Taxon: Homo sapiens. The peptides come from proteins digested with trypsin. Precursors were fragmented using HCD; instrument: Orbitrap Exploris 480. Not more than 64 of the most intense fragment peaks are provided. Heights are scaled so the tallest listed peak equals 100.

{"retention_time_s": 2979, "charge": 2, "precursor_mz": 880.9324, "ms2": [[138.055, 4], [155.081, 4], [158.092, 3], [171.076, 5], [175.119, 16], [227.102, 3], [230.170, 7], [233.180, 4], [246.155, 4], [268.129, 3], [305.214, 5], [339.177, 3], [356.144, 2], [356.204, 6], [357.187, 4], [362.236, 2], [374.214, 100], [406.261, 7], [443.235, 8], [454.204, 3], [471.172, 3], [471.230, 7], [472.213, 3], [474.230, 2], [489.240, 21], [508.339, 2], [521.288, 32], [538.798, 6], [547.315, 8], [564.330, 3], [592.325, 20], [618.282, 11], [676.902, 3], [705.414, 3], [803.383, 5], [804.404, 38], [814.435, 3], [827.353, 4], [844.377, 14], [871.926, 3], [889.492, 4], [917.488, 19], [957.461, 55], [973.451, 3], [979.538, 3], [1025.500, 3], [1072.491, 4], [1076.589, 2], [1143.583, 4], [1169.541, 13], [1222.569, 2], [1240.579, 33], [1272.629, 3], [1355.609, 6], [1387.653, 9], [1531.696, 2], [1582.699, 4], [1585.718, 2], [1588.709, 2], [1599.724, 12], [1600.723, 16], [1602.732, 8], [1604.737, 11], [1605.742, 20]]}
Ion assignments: y1 (175.12) | y2 (246.16) | y3 (374.21) | y4 (489.24) | y5 (618.28) | y7 (844.38) | y8 (957.46) | y9 (1072.49) | y10 (1169.54) | y11 (1240.58) | y12 (1355.61) | b1 (406.26) | b2 (521.29) | b3 (592.33) | b5 (804.40) | b6 (917.49) | b8 (1143.58) | b9 (1272.63) | b10 (1387.65) | y1-NH3 (158.09) | y3-H2O (356.20) | y3-NH3 (357.19) | y4-H2O (471.23) | y4-NH3 (472.21) | y7-NH3 (827.35) | y11-H2O (1222.57) | a3 (564.33) | a6 (889.49) | precursor-H2O^2+ (871.93) | int PE (227.10) | int PEE (356.14) | int PEEN[+0.9840] (471.17) | tag ion (305.21)
Shortlist:
#1 [+304.2071]-TDAPDLPEEN[+0.9840]QAR 99%
Chemical formula: C67[13C]7H118N18[15N]2O29 | Theoretical neutral mass: 1759.8549 Da | Precursor mass error: -2.6 ppm | Explained intensity: 74% | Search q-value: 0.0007 | Protein match: Complement C5 (C5, P01031) | Residues: 437-449 | Species: Homo sapiens